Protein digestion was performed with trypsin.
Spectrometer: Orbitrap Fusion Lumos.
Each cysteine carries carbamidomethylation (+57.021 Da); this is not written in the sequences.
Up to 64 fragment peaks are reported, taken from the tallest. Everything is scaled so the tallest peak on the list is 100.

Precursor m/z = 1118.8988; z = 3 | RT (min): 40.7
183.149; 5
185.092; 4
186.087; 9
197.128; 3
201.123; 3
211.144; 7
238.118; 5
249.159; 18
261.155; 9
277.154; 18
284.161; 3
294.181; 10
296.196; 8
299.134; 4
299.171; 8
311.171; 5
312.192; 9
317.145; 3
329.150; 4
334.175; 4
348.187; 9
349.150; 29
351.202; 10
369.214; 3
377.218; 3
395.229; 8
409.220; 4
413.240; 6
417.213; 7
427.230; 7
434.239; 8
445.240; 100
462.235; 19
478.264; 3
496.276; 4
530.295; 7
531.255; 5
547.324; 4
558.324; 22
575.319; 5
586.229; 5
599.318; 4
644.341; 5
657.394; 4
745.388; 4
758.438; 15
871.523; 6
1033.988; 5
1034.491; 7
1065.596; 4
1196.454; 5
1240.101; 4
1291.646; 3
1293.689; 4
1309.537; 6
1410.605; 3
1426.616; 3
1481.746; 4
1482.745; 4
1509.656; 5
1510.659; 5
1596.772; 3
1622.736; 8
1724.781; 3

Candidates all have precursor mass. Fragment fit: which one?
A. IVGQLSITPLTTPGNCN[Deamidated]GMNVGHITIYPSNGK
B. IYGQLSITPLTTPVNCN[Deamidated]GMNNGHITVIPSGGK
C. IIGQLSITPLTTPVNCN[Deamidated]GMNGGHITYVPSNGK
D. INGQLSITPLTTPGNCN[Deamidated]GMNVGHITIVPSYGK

Select B (IYGQLSITPLTTPVNCN[Deamidated]GMNNGHITVIPSGGK). Ion types: b and y; matched: 0 for A, 17 for B, 0 for C and 0 for D.

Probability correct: 90%
What each peak is:
261.155: y3
348.187: y4
445.240: y5
558.324: y6
657.394: y7
758.438: y8
871.523: y9
1065.596: y11
1293.689: y13
1481.746: y15
1596.772: y16
1033.988: y20^2
1240.101: y24^2
277.154: b2
334.175: b3
462.235: b4
575.319: b5
427.230: y5-18
496.276: y10-17^2
644.341: b6-18
249.159: a2
434.239: a4
547.324: a5
183.149: int PL-28
185.092: int PS
186.087: int GQ
197.128: int PV
201.123: int LS
211.144: int PL
294.181: int ITP-18
299.134: int PSGG
299.171: int GQL
311.171: int PVN
312.192: int ITP
349.150: int YGQ
409.220: int GHIT
413.240: int TPLT
586.229: int PVNCN[Deamidated]
1034.491: y20^2+i
1482.745: y15+i